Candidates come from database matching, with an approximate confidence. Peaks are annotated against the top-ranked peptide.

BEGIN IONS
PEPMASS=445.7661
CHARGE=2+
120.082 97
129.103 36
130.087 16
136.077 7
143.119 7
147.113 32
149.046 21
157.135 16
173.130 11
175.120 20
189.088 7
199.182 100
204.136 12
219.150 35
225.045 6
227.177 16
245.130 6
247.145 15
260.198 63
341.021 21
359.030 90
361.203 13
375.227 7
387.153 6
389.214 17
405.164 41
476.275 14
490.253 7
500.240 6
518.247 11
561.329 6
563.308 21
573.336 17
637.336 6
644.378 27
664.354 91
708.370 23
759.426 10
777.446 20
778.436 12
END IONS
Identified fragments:
147.113 → y1
260.198 → y2
375.227 → y3
476.275 → y4
563.308 → y5
664.354 → y6
777.446 → y7
227.177 → b2
129.103 → y1-H2O
130.087 → y1-NH3
759.426 → y7-H2O
199.182 → a2
189.088 → internal TS
405.164 → internal TSTD
Plausible peptides:
* LLTSTDIK - near certain, 99%
PTMs: none | Explained intensity: 48% | Bond coverage: 7 of 7

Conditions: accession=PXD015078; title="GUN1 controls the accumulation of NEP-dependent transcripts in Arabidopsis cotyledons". organism=Arabidopsis thaliana. Sample conditions: strain: Col-0; genotype: wild type; material: seedlings (cotyledons); treatment: none (no lincomycin); time: 6 days after sowing; extract: soluble protein fraction. The enzyme used for digestion was trypsin. Acquisition instrument: Q Exactive.